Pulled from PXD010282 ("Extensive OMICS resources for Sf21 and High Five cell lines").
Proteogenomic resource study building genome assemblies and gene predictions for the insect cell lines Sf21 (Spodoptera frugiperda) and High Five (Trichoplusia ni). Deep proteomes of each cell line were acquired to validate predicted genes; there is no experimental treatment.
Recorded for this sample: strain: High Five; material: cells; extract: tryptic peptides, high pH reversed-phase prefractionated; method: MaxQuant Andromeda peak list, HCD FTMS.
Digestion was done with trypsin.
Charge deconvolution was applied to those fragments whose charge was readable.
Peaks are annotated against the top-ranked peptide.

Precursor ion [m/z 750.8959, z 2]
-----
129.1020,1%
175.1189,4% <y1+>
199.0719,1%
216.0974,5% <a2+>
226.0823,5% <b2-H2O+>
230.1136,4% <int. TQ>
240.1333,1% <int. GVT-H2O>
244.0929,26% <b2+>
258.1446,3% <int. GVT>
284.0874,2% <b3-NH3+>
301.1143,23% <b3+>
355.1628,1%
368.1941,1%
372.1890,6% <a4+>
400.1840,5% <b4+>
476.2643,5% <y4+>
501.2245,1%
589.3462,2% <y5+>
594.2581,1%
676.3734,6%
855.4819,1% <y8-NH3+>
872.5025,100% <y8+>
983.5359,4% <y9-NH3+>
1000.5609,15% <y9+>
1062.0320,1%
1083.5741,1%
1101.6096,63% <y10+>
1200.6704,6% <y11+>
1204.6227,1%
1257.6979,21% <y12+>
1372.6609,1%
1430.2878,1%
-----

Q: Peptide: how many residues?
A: The peptide has 14 residues.

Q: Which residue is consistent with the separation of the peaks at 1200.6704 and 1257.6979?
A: Peak-to-peak difference 57.0275; matches glycine (G), residue mass 57.0215.

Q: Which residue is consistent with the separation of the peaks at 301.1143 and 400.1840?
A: Gap 99.0697: valine (V), residue mass 99.0684.

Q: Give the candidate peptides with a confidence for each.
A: NEGVTQPVSLGMLR
Reliability: high

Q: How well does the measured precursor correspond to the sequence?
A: Calculation gives m/z 750.8956, hence an error of +0.4 ppm.